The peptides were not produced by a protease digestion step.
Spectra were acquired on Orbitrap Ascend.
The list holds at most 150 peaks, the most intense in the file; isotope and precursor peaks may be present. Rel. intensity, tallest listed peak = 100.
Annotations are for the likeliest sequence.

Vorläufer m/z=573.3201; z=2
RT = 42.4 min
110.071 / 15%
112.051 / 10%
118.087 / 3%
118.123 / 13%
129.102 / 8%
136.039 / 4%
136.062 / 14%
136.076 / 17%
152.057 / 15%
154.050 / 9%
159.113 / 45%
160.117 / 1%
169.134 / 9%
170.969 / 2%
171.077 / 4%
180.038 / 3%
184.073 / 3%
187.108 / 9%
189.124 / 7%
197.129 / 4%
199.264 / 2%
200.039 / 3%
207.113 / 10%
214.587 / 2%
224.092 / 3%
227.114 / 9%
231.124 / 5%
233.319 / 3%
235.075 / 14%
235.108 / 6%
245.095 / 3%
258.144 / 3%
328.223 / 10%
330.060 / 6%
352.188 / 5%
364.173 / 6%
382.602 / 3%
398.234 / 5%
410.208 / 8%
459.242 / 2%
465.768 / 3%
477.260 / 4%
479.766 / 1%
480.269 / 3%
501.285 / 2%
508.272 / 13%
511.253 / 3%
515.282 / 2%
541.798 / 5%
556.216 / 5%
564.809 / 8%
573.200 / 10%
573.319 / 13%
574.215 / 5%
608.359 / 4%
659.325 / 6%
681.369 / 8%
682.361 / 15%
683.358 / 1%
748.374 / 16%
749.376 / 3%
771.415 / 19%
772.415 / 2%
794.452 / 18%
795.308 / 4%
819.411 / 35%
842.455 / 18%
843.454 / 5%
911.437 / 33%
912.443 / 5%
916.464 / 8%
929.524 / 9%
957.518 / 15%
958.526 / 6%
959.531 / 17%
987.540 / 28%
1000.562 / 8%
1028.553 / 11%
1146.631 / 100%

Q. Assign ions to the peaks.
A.
a2 159.113
b8 794.452
y9 959.531
imm. Y 136.076
b9 957.518
imm. H 110.071
precursor^2 573.319
b10 1028.553
b2 187.108
a9 929.524
a10 1000.562
b7 681.369
precursor-NH3^2 564.809
y2 189.124
b9 13C 958.526
y3 352.188
y9^2 480.269
y1 118.087
b3 258.144
a2 13C 160.117

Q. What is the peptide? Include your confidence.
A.
1. SVASKHAIYAV: 98%

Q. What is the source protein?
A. Latent-transforming growth factor beta-binding protein 3 (LTBP3, Q9NS15), residues 178 to 188.